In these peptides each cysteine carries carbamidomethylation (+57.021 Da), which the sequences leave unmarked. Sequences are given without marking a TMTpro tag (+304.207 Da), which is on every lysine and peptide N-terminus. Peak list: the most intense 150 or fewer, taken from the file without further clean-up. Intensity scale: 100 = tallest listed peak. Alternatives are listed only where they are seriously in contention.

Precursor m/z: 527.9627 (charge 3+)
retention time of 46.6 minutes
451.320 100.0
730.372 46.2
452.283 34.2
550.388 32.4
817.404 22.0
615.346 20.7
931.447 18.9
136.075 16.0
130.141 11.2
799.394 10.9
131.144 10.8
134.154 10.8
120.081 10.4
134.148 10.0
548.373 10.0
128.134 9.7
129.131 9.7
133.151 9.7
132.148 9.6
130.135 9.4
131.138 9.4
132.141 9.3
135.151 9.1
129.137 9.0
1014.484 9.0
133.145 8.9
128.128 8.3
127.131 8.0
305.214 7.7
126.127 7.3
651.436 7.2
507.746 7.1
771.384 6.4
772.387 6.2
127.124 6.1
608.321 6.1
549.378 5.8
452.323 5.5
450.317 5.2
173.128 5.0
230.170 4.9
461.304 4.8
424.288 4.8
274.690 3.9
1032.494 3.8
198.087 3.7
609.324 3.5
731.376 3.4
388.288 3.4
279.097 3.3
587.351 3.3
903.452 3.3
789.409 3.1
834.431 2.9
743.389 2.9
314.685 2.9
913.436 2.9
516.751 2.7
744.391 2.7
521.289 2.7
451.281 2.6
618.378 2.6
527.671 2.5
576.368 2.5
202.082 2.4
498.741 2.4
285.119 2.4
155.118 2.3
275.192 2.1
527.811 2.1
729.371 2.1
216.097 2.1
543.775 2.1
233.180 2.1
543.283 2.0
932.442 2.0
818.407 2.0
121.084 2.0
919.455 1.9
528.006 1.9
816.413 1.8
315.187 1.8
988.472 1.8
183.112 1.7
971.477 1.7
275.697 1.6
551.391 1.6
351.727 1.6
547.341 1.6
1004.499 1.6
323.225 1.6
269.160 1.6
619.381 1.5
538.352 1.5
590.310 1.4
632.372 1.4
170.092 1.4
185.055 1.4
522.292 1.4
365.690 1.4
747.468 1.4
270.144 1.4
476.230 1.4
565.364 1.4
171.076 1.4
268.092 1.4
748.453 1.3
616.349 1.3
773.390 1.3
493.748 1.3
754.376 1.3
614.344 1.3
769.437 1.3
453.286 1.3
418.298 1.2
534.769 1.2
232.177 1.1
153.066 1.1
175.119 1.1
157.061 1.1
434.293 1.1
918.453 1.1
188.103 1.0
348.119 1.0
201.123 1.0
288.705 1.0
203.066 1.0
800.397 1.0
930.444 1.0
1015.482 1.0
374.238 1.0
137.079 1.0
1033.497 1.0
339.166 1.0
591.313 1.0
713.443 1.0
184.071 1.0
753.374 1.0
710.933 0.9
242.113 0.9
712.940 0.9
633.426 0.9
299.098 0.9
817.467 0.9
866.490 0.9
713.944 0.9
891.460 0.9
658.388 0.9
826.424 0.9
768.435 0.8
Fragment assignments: 120.081 is immonium F, 121.084 is immonium F iso1, 126.127 is tag reporter, 127.124 is tag reporter, 127.131 is tag reporter, 128.128 is tag reporter, 128.134 is tag reporter, 129.131 is tag reporter, 129.137 is tag reporter, 130.135 is tag reporter, 130.141 is tag reporter, 131.138 is tag reporter, 131.144 is tag reporter, 132.141 is tag reporter, 132.148 is tag reporter, 133.145 is tag reporter, 133.151 is tag reporter, 134.148 is tag reporter, 134.154 is tag reporter, 135.151 is tag reporter, 136.075 is immonium Y, 137.079 is immonium Y iso1, 173.128 is internal TV-28, 183.112 is internal TV-18, 184.071 is internal SN-18, 185.055 is internal DS-18, 188.103 is internal NT-28, 198.087 is internal NT-18, 201.123 is internal TV, 202.082 is internal SN, 203.066 is internal DS, 216.097 is internal NT, 275.697 is y2(2+), 279.097 is internal YD, 305.214 is whole tag, 374.238 is y4-18(2+), 424.288 is a1, 434.293 is y1-17, 451.320 is y1, 452.283 is b1, 452.323 is y1 iso1, 453.286 is b1 iso1, 550.388 is y2, 551.391 is y2 iso1, 587.351 is a2, 615.346 is b2, 616.349 is b2 iso1, 633.426 is y3-18, 651.436 is y3, 730.372 is b3, 731.376 is b3 iso1, 747.468 is y4-18, 748.453 is y4-17, 789.409 is a4, 799.394 is b4-18, 800.397 is b4-18 iso1, 817.404 is b4, 818.407 is b4 iso1, 903.452 is a5, 913.436 is b5-18, 931.447 is b5, 932.442 is b5 iso1, 1004.499 is a6, 1014.484 is b6-18, 1015.482 is b6-18 iso1, 1032.494 is b6, 1033.497 is b6 iso1
First choice: FYDSNTVK (prob. 0.99)
Chemical formula: C60[13C]14H114N12[15N]4O21; Calculated mass: 1580.8696 Da; Precursor mass error: -2.1 ppm; Share of listed intensity explained: 76%; Bond coverage: 7 of 7; Source protein: Serine/threonine-protein kinase PAK 2 (PAK2, Q13177); Residues: 129-136; Protein's organism: Homo sapiens

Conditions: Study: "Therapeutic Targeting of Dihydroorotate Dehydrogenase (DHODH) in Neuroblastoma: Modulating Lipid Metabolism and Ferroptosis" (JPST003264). The sample comes from Homo sapiens. Recorded for this sample: strain: SK-N-BE(2)C; material: cells; medium: DMEM with 10% fetal bovine serum; mixed conditions: Regorafenib vs DMSO vehicle, DHODH shRNA knockdown vs LacZ control; fraction: fraction 7. The enzyme used for digestion was trypsin. The peptide ions were fragmented by HCD; the mass spectrometer was Orbitrap Fusion Lumos.